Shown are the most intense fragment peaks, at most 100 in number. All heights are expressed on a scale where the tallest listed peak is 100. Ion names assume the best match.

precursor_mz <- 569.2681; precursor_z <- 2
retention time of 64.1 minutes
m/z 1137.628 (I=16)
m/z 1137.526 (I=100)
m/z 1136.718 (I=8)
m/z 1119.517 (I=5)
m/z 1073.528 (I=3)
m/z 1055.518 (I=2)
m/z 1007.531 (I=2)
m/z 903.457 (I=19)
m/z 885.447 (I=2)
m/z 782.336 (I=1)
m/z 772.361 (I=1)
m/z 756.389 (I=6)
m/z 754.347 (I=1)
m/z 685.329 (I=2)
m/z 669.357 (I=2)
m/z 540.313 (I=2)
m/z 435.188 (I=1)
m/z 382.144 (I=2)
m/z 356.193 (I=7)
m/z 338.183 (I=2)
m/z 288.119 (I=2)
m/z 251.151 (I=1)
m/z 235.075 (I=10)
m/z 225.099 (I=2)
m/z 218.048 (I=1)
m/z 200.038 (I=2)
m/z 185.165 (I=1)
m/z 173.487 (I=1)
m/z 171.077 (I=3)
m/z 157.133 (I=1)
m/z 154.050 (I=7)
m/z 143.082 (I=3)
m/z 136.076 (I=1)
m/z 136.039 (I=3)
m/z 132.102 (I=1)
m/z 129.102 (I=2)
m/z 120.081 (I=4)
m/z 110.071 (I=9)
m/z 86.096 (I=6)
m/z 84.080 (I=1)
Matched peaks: 132.102: y1 +L, 356.193: y3 +HS, 540.313: y5 +AI, 669.357: y6 +E, 756.389: y7 +S, 903.457: y8 +F, 235.075: b2 +SM(ox), 382.144: b3 +F, 782.336: b7, 338.183: y3-H2O, 885.447: y8-H2O, 171.077: b2-CH4SO, 754.347: a7, 1137.526: precursor, 288.119: internal SEA, 435.188: internal FSEA, 86.096: immonium L/I, 110.071: immonium H, 120.081: immonium F
Suggested sequence: SM(ox)FSEAIHSL
ID confidence: 0.99
Formula: C49H76N12O17S | Intensity explained: 73% | Backbone bonds with an ion: 6 of 9 | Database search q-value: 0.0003 | Source protein: Proton-coupled zinc antiporter SLC30A9, mitochondrial (SLC30A9, Q6PML9) | Organism: Homo sapiens | Neutral mass: 1136.522 Da

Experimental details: Sample: Homo sapiens. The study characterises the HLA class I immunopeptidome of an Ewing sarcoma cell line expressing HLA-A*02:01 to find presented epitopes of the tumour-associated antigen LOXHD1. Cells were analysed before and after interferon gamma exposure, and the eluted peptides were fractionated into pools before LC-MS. Sample details: run type: fraction series; strain: SK-N-MC expressing HLA-A*02:01; material: cells; health: Ewing sarcoma; treatment: untreated; extract: HLA class I peptides (bb7.2 immunoprecipitation); fraction: 6. Keep in mind that nobody digested this sample with a protease before measuring it. The peptides were measured on Orbitrap Fusion.